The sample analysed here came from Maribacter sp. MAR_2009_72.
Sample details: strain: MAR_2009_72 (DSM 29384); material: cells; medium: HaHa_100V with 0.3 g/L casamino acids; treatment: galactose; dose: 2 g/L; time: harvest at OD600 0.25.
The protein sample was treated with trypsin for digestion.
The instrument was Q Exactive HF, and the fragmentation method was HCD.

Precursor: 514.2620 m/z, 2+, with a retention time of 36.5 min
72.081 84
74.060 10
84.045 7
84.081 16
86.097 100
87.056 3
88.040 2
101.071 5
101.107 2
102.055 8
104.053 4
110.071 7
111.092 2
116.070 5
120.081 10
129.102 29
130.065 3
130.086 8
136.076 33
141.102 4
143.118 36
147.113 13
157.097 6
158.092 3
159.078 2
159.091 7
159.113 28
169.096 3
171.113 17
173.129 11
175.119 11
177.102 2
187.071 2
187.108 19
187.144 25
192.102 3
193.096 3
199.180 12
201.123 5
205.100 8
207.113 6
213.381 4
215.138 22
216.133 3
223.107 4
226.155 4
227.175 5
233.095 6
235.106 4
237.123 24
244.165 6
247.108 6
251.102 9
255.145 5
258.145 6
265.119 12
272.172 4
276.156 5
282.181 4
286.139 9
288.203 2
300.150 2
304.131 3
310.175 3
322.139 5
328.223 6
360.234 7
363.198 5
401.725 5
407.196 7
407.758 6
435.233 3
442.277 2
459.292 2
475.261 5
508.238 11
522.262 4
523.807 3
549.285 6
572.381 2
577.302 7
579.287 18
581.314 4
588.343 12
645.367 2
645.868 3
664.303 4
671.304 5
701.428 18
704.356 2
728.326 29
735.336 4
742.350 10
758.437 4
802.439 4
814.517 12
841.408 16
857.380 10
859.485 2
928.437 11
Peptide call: VSLGYTMEK (prob. 99%)
PTMs: none | Precursor error: +3.8 ppm | Matched intensity: 48% | Cleavages seen: 8 of 8 | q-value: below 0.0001 | Neutral mass: 1026.509 Da | Order not fixed by the main ion series: none
Fragment assignments: 86.097 (imm L/I) | 72.081 (imm V) | 136.076 (imm Y) | 129.102 (y_1-H2O) | 728.326 (y_6) | 159.113 (a_2) | 187.108 (b_2) | 841.408 (y_7) | 84.081 (imm K-NH3) | 147.113 (y_1) | 928.437 (y_8) | 508.238 (y_4) | 74.060 (imm T) | 102.055 (imm E) | 130.086 (y_1-NH3) | 84.045 (imm E-H2O) | 407.196 (y_3) | 258.145 (y_2-H2O) | 671.304 (y_5) | 276.156 (y_2) | 322.139 (internal GYT) | 282.181 (b_3-H2O) | 104.053 (imm M) | 169.096 (b_2-H2O) | 101.107 (imm K)